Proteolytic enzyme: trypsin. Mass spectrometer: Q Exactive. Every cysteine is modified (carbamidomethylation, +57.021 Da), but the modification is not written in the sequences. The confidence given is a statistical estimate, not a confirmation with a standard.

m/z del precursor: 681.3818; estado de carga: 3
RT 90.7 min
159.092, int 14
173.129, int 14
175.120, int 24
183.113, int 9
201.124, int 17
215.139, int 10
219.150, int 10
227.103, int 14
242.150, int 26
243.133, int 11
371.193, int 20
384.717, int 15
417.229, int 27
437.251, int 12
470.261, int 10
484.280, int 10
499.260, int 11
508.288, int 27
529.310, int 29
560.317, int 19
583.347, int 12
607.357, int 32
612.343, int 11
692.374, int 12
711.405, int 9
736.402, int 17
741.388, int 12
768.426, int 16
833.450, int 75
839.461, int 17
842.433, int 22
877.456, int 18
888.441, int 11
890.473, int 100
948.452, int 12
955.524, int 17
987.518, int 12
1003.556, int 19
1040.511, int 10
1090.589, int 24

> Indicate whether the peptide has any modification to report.
Modifications to report: none.

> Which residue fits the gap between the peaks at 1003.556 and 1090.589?
The gap comes to 87.033. The residue that fits is serine (S), residue mass 87.032.

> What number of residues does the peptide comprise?
19 amino acid residues.

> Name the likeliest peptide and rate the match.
{"LQELVQGALSLGPEVAYVR": "very high, 99%"}

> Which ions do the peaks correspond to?
173.129 internal LS-CO | 175.120 y1 | 183.113 internal LS-H2O | 201.124 internal LS | 215.139 internal EL-CO | 227.103 internal PE | 242.150 b2 | 243.133 internal EL | 371.193 b3 | 417.229 y7++ | 437.251 y3 | 470.261 internal QELV | 484.280 b4 | 508.288 y4 | 583.347 b5 | 607.357 y5 | 711.405 b6 | 736.402 y6 | 768.426 b7 | 833.450 y7 | 839.461 b8 | 890.473 y8 | 1003.556 y9 | 1090.589 y10
Likely co-fragmented peptide: FPGKDTLEVVLTELHAGSK (3+, m/z 681.04): 499.260 y5 | 612.343 y6 | 741.388 y7 | 842.433 y8 | 955.524 y9 | 987.518 b9